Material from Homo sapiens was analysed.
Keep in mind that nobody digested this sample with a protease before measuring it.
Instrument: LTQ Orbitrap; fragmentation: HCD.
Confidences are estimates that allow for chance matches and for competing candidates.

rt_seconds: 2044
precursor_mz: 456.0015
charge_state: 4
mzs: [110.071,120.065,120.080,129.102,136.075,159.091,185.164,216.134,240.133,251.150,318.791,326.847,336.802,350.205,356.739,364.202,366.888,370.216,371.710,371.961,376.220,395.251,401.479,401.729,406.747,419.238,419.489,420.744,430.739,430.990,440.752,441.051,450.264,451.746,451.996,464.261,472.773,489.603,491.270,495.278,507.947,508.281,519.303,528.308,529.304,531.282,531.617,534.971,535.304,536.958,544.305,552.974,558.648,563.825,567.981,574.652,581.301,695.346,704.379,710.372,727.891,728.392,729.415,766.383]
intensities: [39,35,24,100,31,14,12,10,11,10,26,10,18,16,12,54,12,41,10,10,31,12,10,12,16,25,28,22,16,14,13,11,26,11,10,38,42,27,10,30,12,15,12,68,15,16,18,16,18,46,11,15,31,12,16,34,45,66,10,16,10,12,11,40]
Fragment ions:
y1: 120.065
y5: 581.301
y6: 695.346
y7: 766.383
b5++: 364.202
b6++: 420.744
b7++: 464.261
b8++: 528.308
b9++: 563.825
b9+++: 376.220
b12+++: 495.278
b13+++: 544.305
b14+++: 567.981
b3-NH3: 395.251
b5-NH3: 710.372
b8-H2O++: 519.303
precursor-NH3++++: 451.746
F immonium: 120.080
W immonium: 159.091
precursor-NH3++++ M+1: 451.996
Best hit: RRVWELSKANSRFAT 99%
Formula: C80H129N27O22
Protein's organism: Homo sapiens
Measured neutral mass: 1819.977 Da
Residues the ladder does not order: R1-E5, S11-R12